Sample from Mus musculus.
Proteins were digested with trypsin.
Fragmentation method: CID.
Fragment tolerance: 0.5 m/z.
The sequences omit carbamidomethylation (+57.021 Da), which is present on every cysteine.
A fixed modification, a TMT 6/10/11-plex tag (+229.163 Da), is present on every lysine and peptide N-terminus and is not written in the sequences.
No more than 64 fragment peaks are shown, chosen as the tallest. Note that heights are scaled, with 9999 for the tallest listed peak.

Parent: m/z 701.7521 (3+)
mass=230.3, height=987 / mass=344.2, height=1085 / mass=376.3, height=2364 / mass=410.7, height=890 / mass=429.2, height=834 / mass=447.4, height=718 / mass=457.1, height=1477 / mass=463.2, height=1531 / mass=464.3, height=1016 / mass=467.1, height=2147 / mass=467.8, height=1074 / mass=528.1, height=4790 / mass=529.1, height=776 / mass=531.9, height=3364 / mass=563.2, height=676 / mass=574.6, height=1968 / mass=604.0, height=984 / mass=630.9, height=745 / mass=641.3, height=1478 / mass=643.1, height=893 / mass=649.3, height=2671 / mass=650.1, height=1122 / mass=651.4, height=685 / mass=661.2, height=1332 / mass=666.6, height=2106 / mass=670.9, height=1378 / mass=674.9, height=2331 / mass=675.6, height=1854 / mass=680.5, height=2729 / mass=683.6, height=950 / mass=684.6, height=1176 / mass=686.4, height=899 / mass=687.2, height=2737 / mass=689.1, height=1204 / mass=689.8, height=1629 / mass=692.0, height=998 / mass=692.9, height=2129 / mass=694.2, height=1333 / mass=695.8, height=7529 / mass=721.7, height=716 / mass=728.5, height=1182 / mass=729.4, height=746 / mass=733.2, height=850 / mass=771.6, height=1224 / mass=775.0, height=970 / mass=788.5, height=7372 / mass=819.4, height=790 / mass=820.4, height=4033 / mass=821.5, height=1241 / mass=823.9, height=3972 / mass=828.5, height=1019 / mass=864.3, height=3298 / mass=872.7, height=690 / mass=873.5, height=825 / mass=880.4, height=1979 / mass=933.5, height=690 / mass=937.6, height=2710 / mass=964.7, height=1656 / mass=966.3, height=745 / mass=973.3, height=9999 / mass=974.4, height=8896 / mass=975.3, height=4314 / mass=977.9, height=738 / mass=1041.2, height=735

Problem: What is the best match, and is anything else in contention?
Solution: NLAPTWEELSKK - almost certain, 99%

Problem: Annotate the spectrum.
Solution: 695.8 [precursor-H2O³⁺]; 788.5 [y_9²⁺]; 528.1 [b_3]; 820.4 [y_3]; 823.9 [y_10²⁺]; 531.9 [y_5²⁺]; 864.3 [b_11²⁺]; 376.3 [y_1]; 880.4 [y_11²⁺]; 689.8 [y_7²⁺]; 457.1 [b_2 or b_6²⁺]; 821.5 [y_3 13C]; 344.2 [b_1]; 410.7 [y_3²⁺]; 733.2 [y_2]; 429.2 [a_2]; 529.1 [b_3 13C]; 1041.2 [b_7]; 933.5 [y_4]

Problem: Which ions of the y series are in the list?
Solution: y1, y2, y3, y4, y5, y7, y9, y10 and y11.

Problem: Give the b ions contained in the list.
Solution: b1, b3, b7 and b11.

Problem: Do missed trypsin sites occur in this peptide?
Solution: Yes, 1; the enzyme did not cut after K11.